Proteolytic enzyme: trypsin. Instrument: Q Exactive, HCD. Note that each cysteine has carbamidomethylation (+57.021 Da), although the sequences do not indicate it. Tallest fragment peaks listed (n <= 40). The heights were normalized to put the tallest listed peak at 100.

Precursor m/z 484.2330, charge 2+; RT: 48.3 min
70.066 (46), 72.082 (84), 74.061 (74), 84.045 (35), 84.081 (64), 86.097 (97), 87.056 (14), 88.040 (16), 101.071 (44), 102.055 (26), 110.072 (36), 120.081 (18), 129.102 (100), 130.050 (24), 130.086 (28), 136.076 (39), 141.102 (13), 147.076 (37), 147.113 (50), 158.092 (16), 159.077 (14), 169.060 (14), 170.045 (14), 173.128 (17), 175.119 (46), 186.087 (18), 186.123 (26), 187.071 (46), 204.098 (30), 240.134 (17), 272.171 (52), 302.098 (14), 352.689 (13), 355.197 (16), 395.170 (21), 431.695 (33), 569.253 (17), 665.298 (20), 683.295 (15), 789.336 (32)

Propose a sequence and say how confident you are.
NANHVEVGQ
Probability: 0.98
Lower-ranked matches: -

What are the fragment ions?
147.076 [y1], 204.098 [y2], 186.087 [b2], 665.298 [b6], 130.050 [y1-NH3], 187.071 [y2-NH3], 169.060 [b2-NH3], 87.056 [a1], 158.092 [a2], 72.082 [immonium V], 84.045 [immonium E-H2O], 101.071 [immonium Q], 102.055 [immonium E], 110.072 [immonium H]

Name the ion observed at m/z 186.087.
The signal at m/z 186.087 corresponds to b2, namely the first 2 residues (NA), charge 1+.

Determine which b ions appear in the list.
b2 and b6.